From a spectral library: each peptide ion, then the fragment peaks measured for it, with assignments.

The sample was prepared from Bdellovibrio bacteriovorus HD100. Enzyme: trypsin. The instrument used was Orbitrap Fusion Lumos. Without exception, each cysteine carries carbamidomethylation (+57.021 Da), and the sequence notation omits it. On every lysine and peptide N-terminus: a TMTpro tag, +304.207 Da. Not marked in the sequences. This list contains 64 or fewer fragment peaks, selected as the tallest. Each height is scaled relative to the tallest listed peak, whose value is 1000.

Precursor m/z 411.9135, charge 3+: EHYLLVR
- 110.07 ... 695 <Imm-H>
- 136.08 ... 510 <Imm-Y>
- 175.12 ... 266 <y1>
- 218.40 ... 55
- 226.82 ... 1000
- 230.99 ... 49
- 253.09 ... 77
- 257.16 ... 105 <y2-17>
- 272.16 ... 276
- 274.19 ... 64 <y2>
- 277.15 ... 62 <b2-18^2>
- 286.16 ... 324 <b2^2>
- 299.32 ... 53
- 305.21 ... 145 <tag ion>
- 318.11 ... 52
- 320.16 ... 79
- 322.24 ... 70
- 348.15 ... 86
- 370.13 ... 63
- 387.27 ... 316 <y3>
- 390.24 ... 64 <internal-YLL>
- 397.01 ... 97
- 404.89 ... 55
- 406.26 ... 171 <a1>
- 419.24 ... 77
- 420.24 ... 228
- 434.26 ... 964 <b1>
- 440.57 ... 52
- 451.32 ... 120
- 500.36 ... 542 <y4>
- 543.32 ... 180 <a2>
- 545.31 ... 99
- 571.32 ... 440 <b2>
- 582.31 ... 99
- 583.30 ... 189
- 663.42 ... 253 <y5>
- 671.37 ... 52
- 745.36 ... 66
Certainty: confident

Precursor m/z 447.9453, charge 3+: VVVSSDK
- 203.07 ... 25 <internal-SD>
- 223.06 ... 18
- 224.06 ... 16
- 226.04 ... 17
- 226.82 ... 158
- 230.17 ... 25
- 233.18 ... 21
- 268.17 ... 19
- 272.09 ... 21
- 283.68 ... 21 <y2^2>
- 305.21 ... 126 <tag ion>
- 344.02 ... 40
- 352.70 ... 40
- 358.07 ... 37
- 359.03 ... 34
- 360.03 ... 166
- 361.03 ... 138
- 362.03 ... 326
- 376.29 ... 117 <a1>
- 388.29 ... 55
- 404.28 ... 663 <b1>
- 406.26 ... 34
- 450.32 ... 33
- 451.32 ... 522 <y1>
- 475.36 ... 63 <a2>
- 477.30 ... 98
- 502.35 ... 40
- 503.35 ... 1000 <b2>
- 548.34 ... 23 <y2-18>
- 564.40 ... 14
- 565.35 ... 13
- 566.35 ... 311 <y2>
- 574.43 ... 32 <a3>
- 576.37 ... 21
- 602.42 ... 264 <b3>
- 607.38 ... 17
- 635.37 ... 21 <y3-18>
- 653.38 ... 148 <y3>
- 664.41 ... 10
- 671.44 ... 89 <b4-18>
- 689.45 ... 41 <b4>
- 704.39 ... 79
- 717.42 ... 15
- 733.44 ... 68
- 734.44 ... 112
- 738.45 ... 23
- 740.41 ... 145 <y4>
- 777.44 ... 23
- 1320.76 ... 10
Certainty: confident

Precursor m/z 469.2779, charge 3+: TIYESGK
- 190.05 ... 393
- 200.37 ... 58
- 203.10 ... 101
- 226.16 ... 59 <y1^2>
- 226.81 ... 102
- 226.82 ... 783
- 231.10 ... 89
- 233.18 ... 116
- 245.33 ... 56
- 254.67 ... 78 <y2^2>
- 274.69 ... 227
- 303.14 ... 140
- 304.44 ... 50
- 305.21 ... 441 <tag ion>
- 332.70 ... 102
- 362.23 ... 66
- 383.23 ... 60
- 388.29 ... 189
- 440.28 ... 223
- 451.16 ... 135
- 451.32 ... 677 <y1>
- 467.27 ... 87
- 508.34 ... 1000 <y2>
- 519.31 ... 67
- 548.37 ... 782
- 553.37 ... 141
- 581.36 ... 766
- 595.37 ... 712 <y3>
- 635.40 ... 68
- 654.33 ... 123
- 654.41 ... 86 <a3>
- 664.40 ... 589 <b3-18>
- 682.41 ... 365 <b3>
- 724.41 ... 92 <y4>
- 745.54 ... 122
- 748.48 ... 58
- 754.39 ... 60
- 777.41 ... 100
- 811.45 ... 136 <b4>
- 823.90 ... 76
- 970.53 ... 66
- 1192.61 ... 60
Certainty: probable

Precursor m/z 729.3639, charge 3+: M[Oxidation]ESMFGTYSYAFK
- 136.08 ... 262 <Imm-Y>
- 181.10 ... 94
- 201.09 ... 37
- 226.82 ... 137
- 233.18 ... 34
- 288.13 ... 32
- 294.18 ... 35
- 304.16 ... 36
- 305.21 ... 43 <tag ion>
- 323.22 ... 99
- 325.66 ... 30
- 334.67 ... 36
- 420.24 ... 105
- 432.22 ... 98
- 436.25 ... 109
- 451.32 ... 233 <y1>
- 462.78 ... 32
- 498.29 ... 174
- 533.83 ... 55
- 545.30 ... 184
- 547.33 ... 46
- 547.83 ... 321
- 551.28 ... 67
- 575.84 ... 79
- 576.34 ... 613
- 598.39 ... 211 <y2>
- 630.45 ... 31
- 643.87 ... 177
- 657.37 ... 69
- 657.87 ... 482
- 666.38 ... 99
- 668.32 ... 44 <b3>
- 669.42 ... 140 <y3>
- 701.39 ... 450
- 707.90 ... 162
- 721.40 ... 121
- 721.90 ... 1000
- 799.36 ... 150 <b4>
- 811.94 ... 214
- 820.95 ... 233
- 832.43 ... 231
- 877.49 ... 49
- 907.59 ... 74
- 908.49 ... 49
- 913.01 ... 49
- 919.53 ... 37 <y5>
- 946.43 ... 55 <b5>
- 961.47 ... 174
- 1003.45 ... 49 <b6>
- 1007.55 ... 79
- 1038.63 ... 38
- 1086.50 ... 54 <b7-18>
- 1090.52 ... 166
- 1104.50 ... 49 <b7>
- 1161.55 ... 183
- 1274.63 ... 59
- 1282.66 ... 43
- 1296.74 ... 94
- 1297.73 ... 97
- 1301.75 ... 43
- 1302.75 ... 43
- 1303.75 ... 51
- 1442.80 ... 30
- 1472.73 ... 31
Certainty: probable
Alternatives: MESM[Oxidation]FGTYSYAFK - unlikely